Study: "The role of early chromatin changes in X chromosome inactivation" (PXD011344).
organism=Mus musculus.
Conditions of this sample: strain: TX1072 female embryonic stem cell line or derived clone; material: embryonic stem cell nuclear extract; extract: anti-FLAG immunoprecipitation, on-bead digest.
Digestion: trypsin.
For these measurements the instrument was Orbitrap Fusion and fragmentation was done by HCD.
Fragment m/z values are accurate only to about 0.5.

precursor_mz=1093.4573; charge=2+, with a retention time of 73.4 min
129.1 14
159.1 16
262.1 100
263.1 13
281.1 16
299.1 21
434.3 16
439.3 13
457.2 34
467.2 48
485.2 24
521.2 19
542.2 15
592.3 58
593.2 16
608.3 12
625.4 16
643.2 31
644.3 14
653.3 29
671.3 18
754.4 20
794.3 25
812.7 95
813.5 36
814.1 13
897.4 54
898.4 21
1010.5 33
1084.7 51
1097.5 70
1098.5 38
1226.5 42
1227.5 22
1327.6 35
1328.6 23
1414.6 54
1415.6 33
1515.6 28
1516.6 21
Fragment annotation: y_2 +SR = 262.1; y_4 +GD = 434.3; y_5 +S = 521.2; y_6 +A = 592.3; y_8 +SD = 794.3; y_9 +C = 897.4; y_10 +L = 1010.5; y_11 +S = 1097.5; y_12 +E = 1226.5; y_13 +T = 1327.6; y_14 +S = 1414.6; y_15 +T = 1515.6; b_4 = 299.1; b_5 +W = 485.2; b_6 +W = 671.3; b_4-H2O = 281.1; b_5-H2O = 467.2; b_6-H2O = 653.3; b_7-H2O = 754.4; a_5 = 457.2; parent-H2O^2 = 1084.7; imm(W) = 159.1; y_6 M+1 = 593.2; y_9 M+1 = 898.4; y_11 M+1 = 1098.5; y_12 M+1 = 1227.5; y_13 M+1 = 1328.6; y_14 M+1 = 1415.6; y_15 M+1 = 1516.6
Sequence: GPGSWWTSTESLCSDASGDSR (confidence 99%)
Molecular formula: C90H132N26O36S | Backbone bonds with an ion: 14 of 20 | Protein match: KN motif and ankyrin repeat domain-containing protein 2 (Kank2, Q8BX02) | Protein positions: 76-96 | Taxon: Mus musculus | Measured neutral mass: 2184.900 Da | Order not shown by the fragments: G1-S4, S14-D15, G18-D19, S20-R21